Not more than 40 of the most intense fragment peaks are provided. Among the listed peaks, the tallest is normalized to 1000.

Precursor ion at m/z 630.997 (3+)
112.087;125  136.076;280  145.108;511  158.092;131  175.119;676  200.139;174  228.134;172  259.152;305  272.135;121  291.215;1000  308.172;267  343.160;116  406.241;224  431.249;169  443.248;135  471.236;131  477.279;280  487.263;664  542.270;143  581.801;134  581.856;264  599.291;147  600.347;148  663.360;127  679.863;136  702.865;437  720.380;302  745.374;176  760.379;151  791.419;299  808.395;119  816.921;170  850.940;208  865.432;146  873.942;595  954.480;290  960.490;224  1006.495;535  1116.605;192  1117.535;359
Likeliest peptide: [iTRAQ4plex]-NLDIERPTYT[Formyl]NLNR
Match confidence: highly likely
Modifications: an iTRAQ 4-plex tag on the N-terminus and formylation on T10 | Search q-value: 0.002 | Measured neutral mass: 1889.969 Da | Order not fixed by the main ion series: P7-T8, Y9-N11, L12-N13
Matched peaks:
- 112.087: Imm-R-NH3
- 136.076: Imm-Y
- 145.108: intact tag
- 158.092: y1-NH3+
- 175.119: y1+
- 259.152: b1+
- 272.135: y2-NH3+
- 443.248: b6++
- 487.263: b3+
- 581.801: y9++
- 600.347: b4+
- 702.865: y11++
- 745.374: b11++
- 760.379: y12++
- 808.395: y6+
- 816.921: y13++
- 1006.495: y8+

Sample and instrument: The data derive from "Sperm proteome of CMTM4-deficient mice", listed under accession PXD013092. The sample was taken from Mus musculus. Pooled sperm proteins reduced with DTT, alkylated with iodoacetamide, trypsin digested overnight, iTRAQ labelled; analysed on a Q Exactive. The digest was prepared with trypsin. Measured on Q Exactive.